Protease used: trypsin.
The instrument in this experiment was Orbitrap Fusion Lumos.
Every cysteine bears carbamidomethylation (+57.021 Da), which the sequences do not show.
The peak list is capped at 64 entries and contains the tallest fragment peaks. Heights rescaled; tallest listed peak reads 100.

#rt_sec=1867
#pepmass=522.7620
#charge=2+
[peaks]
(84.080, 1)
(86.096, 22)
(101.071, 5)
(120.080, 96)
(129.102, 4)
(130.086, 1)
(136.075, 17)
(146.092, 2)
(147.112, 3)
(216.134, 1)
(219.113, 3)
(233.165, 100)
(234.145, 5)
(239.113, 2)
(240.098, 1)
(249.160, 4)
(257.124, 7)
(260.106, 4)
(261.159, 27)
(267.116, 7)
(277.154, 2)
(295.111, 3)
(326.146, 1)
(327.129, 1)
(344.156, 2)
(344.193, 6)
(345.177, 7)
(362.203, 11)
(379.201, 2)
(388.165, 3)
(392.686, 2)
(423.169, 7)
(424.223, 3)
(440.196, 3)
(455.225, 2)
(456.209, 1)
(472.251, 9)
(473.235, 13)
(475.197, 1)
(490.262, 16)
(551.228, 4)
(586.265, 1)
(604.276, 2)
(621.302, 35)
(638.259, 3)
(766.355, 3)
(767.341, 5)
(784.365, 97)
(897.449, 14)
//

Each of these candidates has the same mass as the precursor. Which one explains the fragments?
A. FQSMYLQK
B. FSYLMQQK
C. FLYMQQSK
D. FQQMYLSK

Candidate C: FLYMQQSK. Matched b and y ions stand at 2 for A, 2 for B, 10 for C and 3 for D.

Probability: 0.99
Interpreted peaks:
84.080: imm. K-NH3
86.096: imm. L/I
101.071: imm. Q
120.080: imm. F
129.102: y1-H2O
130.086: y1-NH3
136.075: imm. Y
147.112: y1
216.134: y2-H2O
233.165: a2
234.145: y2
249.160: internal LY-CO
257.124: internal QQ
260.106: internal MQ
261.159: b2
267.116: internal YM-CO
277.154: internal LY
295.111: internal YM
326.146: internal QQS-H2O
344.156: internal QQS
344.193: y3-H2O
345.177: y3-NH3
362.203: y3
388.165: internal MQQ
392.686: y6 2+
423.169: internal YMQ
424.223: b3
472.251: y4-H2O
473.235: y4-NH3
475.197: internal MQQS
490.262: y4
551.228: internal YMQQ
604.276: y5-NH3
621.302: y5
766.355: y6-H2O
767.341: y6-NH3
784.365: y6
897.449: y7